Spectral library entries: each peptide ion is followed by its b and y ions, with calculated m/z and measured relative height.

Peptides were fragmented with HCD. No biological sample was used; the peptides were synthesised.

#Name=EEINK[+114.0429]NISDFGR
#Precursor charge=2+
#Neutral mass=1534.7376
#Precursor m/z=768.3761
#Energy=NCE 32
M/Z	Rel. Int.	assignment
175.119	0.090	y1
232.140	0.160	y2
259.092	0.460	b2
372.177	0.060	b3
379.209	0.590	y3
486.219	0.030	b4
494.236	0.190	y4
525.770	0.120	y8^2
581.268	0.900	y5
582.791	0.150	y9^2
639.333	0.080	y10^2
694.352	0.460	y6
728.357	0.050	b5
808.395	1.000	y7
842.400	0.020	b6
955.484	0.020	b7
1050.533	0.360	y8
1164.576	0.460	y9
1277.660	0.120	y10

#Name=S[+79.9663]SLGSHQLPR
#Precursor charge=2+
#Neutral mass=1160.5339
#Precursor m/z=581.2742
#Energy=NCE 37
M/Z	Rel. Int.	assignment
175.119	0.190	y1
255.038	0.030	b2
272.172	0.420	y2
325.690	0.240	y5^2
368.122	0.030	b3
369.206	0.070	y6^2
385.256	0.260	y3
397.717	0.210	y7^2
454.259	0.110	y8^2
497.775	0.050	y9^2
513.314	0.480	y4
650.373	0.250	y5
737.405	0.230	y6
794.427	1.000	y7
907.511	0.090	y8
994.543	0.030	y9

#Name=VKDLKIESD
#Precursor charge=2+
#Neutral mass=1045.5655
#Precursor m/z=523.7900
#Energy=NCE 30
M/Z	Rel. Int.	assignment
134.045	0.110	y1
221.077	0.270	y2
228.171	0.230	b2
343.198	0.120	b3
350.119	0.040	y3
413.755	0.040	b7^2
456.282	0.050	b4
457.271	0.070	b8^2
463.203	0.040	y4
474.256	0.920	y8^2
584.377	0.040	b5
591.298	0.160	y5
697.461	0.070	b6
704.383	0.200	y6
819.409	1.000	y7
826.503	0.110	b7
913.535	0.020	b8
947.504	0.100	y8